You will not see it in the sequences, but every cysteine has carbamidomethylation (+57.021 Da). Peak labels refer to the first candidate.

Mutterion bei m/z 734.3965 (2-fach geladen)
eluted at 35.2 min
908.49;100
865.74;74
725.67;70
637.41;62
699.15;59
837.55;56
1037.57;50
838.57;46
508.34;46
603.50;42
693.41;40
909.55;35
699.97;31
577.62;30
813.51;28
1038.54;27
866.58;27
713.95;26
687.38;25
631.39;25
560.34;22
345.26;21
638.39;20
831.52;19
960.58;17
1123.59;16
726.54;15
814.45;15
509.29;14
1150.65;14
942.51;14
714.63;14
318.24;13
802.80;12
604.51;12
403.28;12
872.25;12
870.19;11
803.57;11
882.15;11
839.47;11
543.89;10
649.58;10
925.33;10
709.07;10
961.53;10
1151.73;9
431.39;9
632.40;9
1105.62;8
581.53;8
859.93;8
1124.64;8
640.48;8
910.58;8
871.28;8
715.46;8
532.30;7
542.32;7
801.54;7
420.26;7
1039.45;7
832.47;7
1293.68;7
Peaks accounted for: 345.26: y(3) | 508.34: y(4) | 637.41: y(5) | 837.55: y(7) | 908.49: y(8) | 1037.57: y(9) | 1150.65: y(10) | 649.58: y(11)++ | 318.24: b(3) | 431.39: b(4) | 560.34: b(5) | 631.39: b(6) | 831.52: b(8) | 960.58: b(9) | 1123.59: b(10) | 1293.68: b(12) | 542.32: b(5)-H2O | 813.51: b(8)-H2O | 942.51: b(9)-H2O | 1105.62: b(10)-H2O | 403.28: a(4) | 532.30: a(5) | 725.67: parent-H2O++ | 509.29: y(4) iso1 | 632.40: b(6) iso1 | 638.39: y(5) iso1 | 814.45: b(8)-H2O iso1 | 832.47: b(8) iso1 | 909.55: y(8) iso1 | 961.53: b(9) iso1 | 1038.54: y(9) iso1 | 1124.64: b(10) iso1 | 1151.73: y(10) iso1
Best candidate: LGFLEATVEYGLR [0.99]
PTMs: none
Chemical formula: C68H106N16O20
Calculated mass: 1466.7769 Da
Bond coverage: 9 of 12

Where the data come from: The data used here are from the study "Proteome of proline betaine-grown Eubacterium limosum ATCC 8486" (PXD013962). Origin (species): Eubacterium limosum. Enzyme used for proteolysis: trypsin. Spectra from Orbitrap Fusion. Expect fragment mass errors of up to 0.5 m/z.